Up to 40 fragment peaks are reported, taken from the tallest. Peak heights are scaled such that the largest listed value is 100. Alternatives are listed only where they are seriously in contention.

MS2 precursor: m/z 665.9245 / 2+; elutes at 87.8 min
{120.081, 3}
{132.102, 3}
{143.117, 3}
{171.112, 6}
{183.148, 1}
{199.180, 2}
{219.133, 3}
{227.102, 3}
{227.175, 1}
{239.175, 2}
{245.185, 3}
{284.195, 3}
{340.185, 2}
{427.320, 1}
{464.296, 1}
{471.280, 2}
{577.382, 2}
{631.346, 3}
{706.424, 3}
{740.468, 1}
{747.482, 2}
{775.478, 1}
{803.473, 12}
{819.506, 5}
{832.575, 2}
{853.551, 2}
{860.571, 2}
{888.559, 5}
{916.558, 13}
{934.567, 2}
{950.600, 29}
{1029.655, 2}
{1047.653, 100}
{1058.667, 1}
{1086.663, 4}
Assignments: 132.102 is y1+ | 245.185 is y2+ | 471.280 is y4+ | 740.468 is y6+ | 853.551 is y7+ | 950.600 is y8+ | 1047.653 is y9+ | 171.112 is b2+ | 284.195 is b3+ | 747.482 is b7+ | 860.571 is b8+ | 1086.663 is b10+ | 227.175 is y2-H2O+ | 143.117 is a2+ | 832.575 is a8+ | 1058.667 is a10+ | 227.102 is internal PE | 340.185 is internal IPE | 464.296 is internal PPLR | 577.382 is internal PPLRI | 706.424 is internal PLRIPE
Peptide candidates:
1) GLLPPLRIPELL	confident
Modified residues: none
Chemical formula: C64H111N15O15
Error: -3.0 ppm
Intensity explained: 76%
Bond coverage: 9 of 11
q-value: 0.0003
Protein match: RNA-binding protein 42 (Rbm42, Q91V81)
Protein positions: 305-316
Species: Mus musculus
Neutral mass: 1329.834 Da
Order not fixed by the main ion series: G1-L2, P9-E10

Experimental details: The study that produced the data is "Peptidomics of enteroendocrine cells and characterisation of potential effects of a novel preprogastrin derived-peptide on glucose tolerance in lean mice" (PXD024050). Organism of origin: Mus musculus. These peptides were analyzed without prior protease digestion. Which instrument? Q Exactive.